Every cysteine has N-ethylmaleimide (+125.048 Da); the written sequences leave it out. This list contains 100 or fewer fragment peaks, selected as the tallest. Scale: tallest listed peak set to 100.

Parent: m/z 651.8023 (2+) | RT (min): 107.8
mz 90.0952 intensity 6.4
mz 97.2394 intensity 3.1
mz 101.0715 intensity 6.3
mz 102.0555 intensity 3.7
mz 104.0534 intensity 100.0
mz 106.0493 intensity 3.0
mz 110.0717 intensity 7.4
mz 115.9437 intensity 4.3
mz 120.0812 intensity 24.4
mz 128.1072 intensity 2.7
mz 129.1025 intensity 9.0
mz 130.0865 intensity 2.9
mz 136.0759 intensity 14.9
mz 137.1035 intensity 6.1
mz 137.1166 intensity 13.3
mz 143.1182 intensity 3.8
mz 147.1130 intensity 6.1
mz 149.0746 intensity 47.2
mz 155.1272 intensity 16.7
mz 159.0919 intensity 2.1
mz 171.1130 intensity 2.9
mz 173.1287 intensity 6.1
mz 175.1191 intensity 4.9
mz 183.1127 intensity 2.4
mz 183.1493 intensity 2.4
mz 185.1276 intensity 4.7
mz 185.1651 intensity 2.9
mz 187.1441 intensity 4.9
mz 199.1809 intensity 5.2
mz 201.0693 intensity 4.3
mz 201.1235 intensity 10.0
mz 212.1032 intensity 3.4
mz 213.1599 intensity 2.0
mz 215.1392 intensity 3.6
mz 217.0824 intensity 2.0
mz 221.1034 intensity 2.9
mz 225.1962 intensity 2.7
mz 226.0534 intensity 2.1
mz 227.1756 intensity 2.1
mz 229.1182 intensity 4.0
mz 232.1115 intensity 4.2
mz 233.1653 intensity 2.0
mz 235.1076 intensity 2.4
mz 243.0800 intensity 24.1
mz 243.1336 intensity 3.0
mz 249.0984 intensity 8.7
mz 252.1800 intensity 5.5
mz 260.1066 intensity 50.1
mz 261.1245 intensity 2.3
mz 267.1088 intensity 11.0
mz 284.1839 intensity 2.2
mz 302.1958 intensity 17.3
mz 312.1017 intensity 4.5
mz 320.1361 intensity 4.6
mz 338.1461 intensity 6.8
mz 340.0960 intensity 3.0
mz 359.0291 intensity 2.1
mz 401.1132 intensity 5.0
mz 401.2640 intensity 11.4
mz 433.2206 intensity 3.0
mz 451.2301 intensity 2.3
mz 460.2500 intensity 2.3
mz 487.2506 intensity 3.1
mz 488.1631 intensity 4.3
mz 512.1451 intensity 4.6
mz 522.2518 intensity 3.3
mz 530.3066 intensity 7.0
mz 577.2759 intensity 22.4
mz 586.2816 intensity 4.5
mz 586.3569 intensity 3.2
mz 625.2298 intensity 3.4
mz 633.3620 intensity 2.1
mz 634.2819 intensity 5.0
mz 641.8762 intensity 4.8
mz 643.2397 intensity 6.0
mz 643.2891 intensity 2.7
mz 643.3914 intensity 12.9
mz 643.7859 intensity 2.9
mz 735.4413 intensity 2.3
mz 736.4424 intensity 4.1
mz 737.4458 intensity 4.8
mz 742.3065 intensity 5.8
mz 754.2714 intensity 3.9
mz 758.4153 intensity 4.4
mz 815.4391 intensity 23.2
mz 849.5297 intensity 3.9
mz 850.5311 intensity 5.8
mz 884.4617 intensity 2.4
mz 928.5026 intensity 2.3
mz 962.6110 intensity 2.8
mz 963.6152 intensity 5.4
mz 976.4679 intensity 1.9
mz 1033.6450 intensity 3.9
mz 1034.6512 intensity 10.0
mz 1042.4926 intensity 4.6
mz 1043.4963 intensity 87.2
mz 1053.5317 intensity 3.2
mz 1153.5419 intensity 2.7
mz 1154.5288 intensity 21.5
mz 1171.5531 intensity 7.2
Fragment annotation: no ion series assigned
Matches: no peptide assigned
Observed mass: 1301.590 Da

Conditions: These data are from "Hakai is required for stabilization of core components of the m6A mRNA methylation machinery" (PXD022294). Material from Drosophila melanogaster was analysed. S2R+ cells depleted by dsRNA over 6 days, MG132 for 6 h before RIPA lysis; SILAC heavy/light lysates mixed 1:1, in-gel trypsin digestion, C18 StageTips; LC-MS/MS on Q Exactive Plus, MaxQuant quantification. Conditions of this sample: strain: S2R+; material: cells; silac mix: Hakai knockdown (heavy) vs lacZ control knockdown (light), forward. The peptides result from digestion with trypsin. Mass spectrometer Q Exactive Plus, fragmentation HCD.